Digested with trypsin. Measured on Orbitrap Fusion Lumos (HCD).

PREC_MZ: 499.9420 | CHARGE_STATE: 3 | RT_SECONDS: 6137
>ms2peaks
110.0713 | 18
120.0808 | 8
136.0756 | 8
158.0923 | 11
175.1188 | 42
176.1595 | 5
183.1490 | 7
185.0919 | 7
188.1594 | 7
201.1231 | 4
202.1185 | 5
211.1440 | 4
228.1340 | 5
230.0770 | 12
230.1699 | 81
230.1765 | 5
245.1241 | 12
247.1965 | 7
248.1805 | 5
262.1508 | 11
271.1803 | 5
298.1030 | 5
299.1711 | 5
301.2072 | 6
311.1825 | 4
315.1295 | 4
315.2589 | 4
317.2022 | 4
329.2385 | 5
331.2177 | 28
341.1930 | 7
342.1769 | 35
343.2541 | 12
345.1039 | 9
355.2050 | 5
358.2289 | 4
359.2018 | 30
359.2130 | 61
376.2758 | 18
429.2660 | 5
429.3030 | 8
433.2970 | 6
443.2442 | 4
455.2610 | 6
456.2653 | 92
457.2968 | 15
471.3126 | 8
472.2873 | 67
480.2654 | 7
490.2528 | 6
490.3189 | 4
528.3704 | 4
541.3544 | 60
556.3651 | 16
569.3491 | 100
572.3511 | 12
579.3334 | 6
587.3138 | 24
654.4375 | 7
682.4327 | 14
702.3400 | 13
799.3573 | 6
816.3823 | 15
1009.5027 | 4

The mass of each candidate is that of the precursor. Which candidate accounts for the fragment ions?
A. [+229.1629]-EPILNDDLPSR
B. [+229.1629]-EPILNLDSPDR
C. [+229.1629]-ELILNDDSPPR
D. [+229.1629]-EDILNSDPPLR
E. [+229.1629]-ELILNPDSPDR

The peptide is [+229.1629]-EPILNDDLPSR (A).

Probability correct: 0.99
Peak annotations: 158.09 y1-NH3 | 175.12 y1 | 183.15 internal PI-CO | 185.09 internal PS | 211.14 internal PI | 228.13 y4-NH3 2+ | 230.08 internal ND | 230.17 tag ion | 245.12 y2-NH3 | 262.15 y2 | 331.22 a1 | 341.19 y3-H2O | 342.18 y3-NH3 | 345.10 internal NDD | 359.20 y3 | 359.21 b1 | 455.26 y4-NH3 | 456.27 b2 | 472.29 y4 | 541.35 a3 | 569.35 b3 | 587.31 y5 | 654.44 a4 | 682.43 b4 | 702.34 y6 | 799.36 y7-NH3 | 816.38 y7 | 1009.50 b7-NH3